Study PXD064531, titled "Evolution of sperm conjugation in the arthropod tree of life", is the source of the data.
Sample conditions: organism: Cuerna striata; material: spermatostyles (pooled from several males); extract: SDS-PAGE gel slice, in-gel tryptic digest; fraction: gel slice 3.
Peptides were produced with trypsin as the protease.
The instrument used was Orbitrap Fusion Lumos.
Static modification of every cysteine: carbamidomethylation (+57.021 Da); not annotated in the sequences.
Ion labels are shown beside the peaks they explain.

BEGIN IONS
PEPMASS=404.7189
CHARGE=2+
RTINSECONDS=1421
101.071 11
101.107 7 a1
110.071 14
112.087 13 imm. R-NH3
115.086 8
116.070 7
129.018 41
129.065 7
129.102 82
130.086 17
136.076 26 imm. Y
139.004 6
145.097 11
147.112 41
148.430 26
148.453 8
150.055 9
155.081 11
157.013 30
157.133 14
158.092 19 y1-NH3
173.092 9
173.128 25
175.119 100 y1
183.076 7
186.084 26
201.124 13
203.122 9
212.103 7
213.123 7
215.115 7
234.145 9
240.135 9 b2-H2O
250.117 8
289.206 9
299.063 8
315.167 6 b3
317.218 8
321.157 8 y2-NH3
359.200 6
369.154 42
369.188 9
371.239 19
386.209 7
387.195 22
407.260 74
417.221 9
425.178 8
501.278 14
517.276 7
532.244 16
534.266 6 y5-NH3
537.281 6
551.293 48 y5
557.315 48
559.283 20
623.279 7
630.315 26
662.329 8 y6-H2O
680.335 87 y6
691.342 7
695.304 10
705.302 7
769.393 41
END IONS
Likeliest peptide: KEGGVYR, probability 95%
Modified residues: none
Chemical formula: C35H57N11O11
Precursor mass error: -0.8 ppm
Matched intensity: 27%
Bonds covered: 4 of 6
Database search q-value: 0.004
Observed mass: 807.423 Da